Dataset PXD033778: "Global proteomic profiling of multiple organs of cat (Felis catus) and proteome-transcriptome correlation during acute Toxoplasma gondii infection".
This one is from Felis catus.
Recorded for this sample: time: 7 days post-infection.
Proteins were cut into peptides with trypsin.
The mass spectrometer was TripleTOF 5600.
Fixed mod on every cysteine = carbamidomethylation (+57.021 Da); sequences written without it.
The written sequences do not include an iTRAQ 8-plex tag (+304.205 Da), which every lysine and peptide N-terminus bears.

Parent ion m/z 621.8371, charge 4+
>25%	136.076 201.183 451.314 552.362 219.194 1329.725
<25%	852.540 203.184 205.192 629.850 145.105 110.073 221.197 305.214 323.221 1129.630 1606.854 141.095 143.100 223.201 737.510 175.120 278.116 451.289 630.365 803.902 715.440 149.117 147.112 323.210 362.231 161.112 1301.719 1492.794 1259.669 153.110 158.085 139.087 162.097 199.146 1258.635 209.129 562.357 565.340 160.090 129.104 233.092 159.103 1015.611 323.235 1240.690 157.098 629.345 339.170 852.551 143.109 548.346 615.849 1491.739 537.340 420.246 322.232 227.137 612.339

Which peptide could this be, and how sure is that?
  KDYNEAYNYYTK | highly likely, 90%

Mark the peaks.
imm Y = 136.076 | y1 = 451.314 | y2 = 552.362 | b6 = 1329.725 | b2 = 852.540 | b5^2+ = 629.850 | cleaved tag = 305.214 | b4 = 1129.630 | b8 = 1606.854 | b1 = 737.510 | internal YN = 278.116 | y3 = 715.440 | b7 = 1492.794 | b3 = 1015.611 | b5-H2O = 1240.690

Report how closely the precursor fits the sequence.
Since the calculated m/z is 621.8348, the error works out to +3.7 ppm.

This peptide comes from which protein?
J domain-containing protein (DNAJC7, A0ABI8A413), residues 26 to 37.